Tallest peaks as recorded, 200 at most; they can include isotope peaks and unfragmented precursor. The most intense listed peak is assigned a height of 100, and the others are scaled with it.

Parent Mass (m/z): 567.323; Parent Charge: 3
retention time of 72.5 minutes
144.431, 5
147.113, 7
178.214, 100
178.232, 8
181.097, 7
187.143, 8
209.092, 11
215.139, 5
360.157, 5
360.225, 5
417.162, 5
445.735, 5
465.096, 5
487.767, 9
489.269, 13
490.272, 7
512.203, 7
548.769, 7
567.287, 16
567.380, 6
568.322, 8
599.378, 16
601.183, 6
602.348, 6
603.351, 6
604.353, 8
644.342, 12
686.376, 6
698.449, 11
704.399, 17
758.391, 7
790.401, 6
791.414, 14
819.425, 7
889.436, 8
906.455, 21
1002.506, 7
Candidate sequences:
  RPK[+114.0429]FDMIVPILEK (prob. 0.90)
Modifications: a diglycine remnant of ubiquitin on K3 | Calculated monoisotopic mass: 1698.9491 Da | Matched intensity: 18% | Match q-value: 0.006 | From protein: Scaffold protein ILK (ILK, Q13418) | Order not fixed by the main ion series: R1-D5, P9-E12
Assigned peaks: 147.113 y1, 599.378 y5, 698.449 y6, 704.399 b11-NH3^2+, 758.391 b5, 889.436 b6, 1002.506 b7

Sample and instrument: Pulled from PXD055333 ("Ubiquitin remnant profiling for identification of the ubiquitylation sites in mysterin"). This sample is of Homo sapiens origin. Sample details: strain: HEK293T; material: cells; genotype: mysterin ATPase mutant (K2426A/K2775A) overexpression; extract: K-ε-GG ubiquitin remnant peptide enrichment. The proteins were cleaved with trypsin. Acquired on Orbitrap Fusion Lumos with HCD.